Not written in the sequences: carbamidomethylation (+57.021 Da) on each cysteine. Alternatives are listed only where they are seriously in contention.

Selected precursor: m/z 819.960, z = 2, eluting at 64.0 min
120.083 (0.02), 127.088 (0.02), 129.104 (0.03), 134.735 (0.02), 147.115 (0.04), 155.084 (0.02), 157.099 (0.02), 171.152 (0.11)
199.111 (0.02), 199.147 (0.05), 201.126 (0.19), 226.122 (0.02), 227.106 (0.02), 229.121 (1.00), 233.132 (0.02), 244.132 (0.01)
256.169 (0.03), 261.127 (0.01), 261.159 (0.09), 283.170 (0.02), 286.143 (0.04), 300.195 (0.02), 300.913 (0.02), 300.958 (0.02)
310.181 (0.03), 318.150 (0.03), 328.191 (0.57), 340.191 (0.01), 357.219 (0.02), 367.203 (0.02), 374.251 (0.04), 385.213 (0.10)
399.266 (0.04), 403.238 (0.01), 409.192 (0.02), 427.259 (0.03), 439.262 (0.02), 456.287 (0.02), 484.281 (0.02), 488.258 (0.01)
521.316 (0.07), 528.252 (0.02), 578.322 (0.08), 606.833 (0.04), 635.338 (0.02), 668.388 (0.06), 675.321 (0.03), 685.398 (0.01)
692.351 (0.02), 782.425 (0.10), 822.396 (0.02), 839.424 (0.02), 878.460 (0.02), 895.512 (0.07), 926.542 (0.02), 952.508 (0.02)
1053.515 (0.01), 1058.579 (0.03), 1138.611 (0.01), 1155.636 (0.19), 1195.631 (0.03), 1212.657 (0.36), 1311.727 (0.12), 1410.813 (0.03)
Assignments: 147.115 y(1) +K | 261.159 y(2) +N | 521.316 y(4) +FL | 668.388 y(5) +F | 782.425 y(6) +N | 895.512 y(7) +L | 1058.579 y(8) +Y | 1155.636 y(9) +P | 578.322 y(9)++ | 1212.657 y(10) +G | 606.833 y(10)++ | 1311.727 y(11) +V | 229.121 b(2) +ID | 328.191 b(3) +V | 427.259 b(4) +V | 484.281 b(5) +G | 129.104 y(1)-H2O | 244.132 y(2)-NH3 | 357.219 y(3)-NH3 | 1138.611 y(9)-NH3 | 1195.631 y(10)-NH3 | 310.181 b(3)-H2O | 201.126 a(2) | 300.195 a(3) | 399.266 a(4) | 456.287 a(5) | 127.088 int. GP-CO | 155.084 int. GP | 157.099 int. VG | 171.152 int. VV-CO | 199.147 int. VV | 233.132 int. PY-CO | 256.169 int. VVG | 261.127 int. PY | 318.150 int. GPY | 409.192 int. NFF | 488.258 int. PYLN | 120.083 Imm-F
Suggested sequence: IDVVGPYLNFFLNK
Reliability: probable
Could also be: VEVVGPYLNFFLNK, unlikely
Calculated mass: 1637.8817 Da
Residues whose order the peaks leave open: I1-D2, F11-L12

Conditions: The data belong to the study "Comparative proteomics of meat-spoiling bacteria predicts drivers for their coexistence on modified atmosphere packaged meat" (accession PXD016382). The protein sample was treated with trypsin for digestion. Setup: Q Exactive HF-X, HCD.